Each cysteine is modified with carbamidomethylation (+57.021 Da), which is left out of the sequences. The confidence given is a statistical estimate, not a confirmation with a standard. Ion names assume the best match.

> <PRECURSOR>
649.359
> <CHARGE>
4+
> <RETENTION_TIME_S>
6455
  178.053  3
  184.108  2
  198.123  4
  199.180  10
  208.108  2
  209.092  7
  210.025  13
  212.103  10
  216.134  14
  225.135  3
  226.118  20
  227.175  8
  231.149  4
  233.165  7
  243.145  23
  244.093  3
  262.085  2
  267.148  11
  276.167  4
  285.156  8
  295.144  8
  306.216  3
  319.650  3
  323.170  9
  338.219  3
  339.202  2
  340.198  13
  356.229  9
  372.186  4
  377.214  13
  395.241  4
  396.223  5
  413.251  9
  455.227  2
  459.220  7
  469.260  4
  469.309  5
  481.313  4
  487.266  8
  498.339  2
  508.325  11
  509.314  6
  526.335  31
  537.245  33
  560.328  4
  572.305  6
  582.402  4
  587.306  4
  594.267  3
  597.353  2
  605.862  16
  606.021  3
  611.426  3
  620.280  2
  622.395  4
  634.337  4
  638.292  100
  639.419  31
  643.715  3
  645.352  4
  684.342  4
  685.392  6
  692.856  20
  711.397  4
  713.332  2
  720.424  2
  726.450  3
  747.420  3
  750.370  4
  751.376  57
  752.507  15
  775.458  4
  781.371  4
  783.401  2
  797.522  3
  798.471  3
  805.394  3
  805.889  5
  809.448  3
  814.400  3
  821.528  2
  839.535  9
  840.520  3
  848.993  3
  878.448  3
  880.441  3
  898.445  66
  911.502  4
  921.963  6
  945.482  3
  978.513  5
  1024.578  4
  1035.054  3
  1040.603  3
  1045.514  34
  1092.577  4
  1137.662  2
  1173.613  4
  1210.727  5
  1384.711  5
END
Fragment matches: a2+ = 199.180, b2+ = 227.175, b16++ = 848.993, y8-H2O+ = 880.441, y8+ = 898.445
Hits:
1. IILLSATNKATLQELSSDSSHLPR | very low
2. LILSPITKASVSLRDSSGSTIFSSK | very low
The evidence is split between these peptides.
Observed mass: 2593.407 Da

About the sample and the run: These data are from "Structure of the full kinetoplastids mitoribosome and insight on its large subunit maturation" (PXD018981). Species listed for the study: Leishmania tarentolae and Trypanosoma cruzi cruzi. Digestion: trypsin. The experiment used Q Exactive as its mass spectrometer.